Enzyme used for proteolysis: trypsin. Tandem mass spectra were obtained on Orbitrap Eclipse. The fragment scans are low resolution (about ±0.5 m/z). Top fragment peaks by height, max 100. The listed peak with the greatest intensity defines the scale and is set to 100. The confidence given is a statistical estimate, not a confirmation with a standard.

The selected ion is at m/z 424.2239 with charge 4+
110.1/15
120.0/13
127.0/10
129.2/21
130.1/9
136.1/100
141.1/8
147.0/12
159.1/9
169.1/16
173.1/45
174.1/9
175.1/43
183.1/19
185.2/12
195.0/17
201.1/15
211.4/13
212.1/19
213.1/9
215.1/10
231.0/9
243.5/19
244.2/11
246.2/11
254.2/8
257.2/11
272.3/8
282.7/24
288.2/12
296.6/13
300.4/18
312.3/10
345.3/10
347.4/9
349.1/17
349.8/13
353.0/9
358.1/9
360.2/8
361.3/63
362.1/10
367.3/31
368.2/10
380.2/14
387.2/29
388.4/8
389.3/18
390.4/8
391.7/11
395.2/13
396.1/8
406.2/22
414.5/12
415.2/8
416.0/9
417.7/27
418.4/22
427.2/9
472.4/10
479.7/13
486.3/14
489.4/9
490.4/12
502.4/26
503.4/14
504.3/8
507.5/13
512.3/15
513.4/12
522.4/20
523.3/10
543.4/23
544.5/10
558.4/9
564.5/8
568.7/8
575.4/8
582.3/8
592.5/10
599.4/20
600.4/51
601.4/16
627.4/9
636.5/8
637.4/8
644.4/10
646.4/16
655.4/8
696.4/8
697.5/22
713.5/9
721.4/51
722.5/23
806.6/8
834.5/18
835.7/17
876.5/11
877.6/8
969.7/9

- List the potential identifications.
  RHQGIELYPGGPVDR
Assignment confidence: 99%

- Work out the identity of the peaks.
  - immonium H, 110.1
- a1, 129.2
- immonium Y, 136.1
- y1, 175.1
- b6 2+, 361.3
- y3, 389.3
- y4, 486.3
- y5, 543.4
- y5 13C, 544.5
- a5, 564.5
- b5-NH3, 575.4
- y6-H2O, 582.3
- b5, 592.5
- y6, 600.4
- y6 13C, 601.4
- y7, 697.5
- b6, 721.4
- b6 13C, 722.5
- b7, 834.5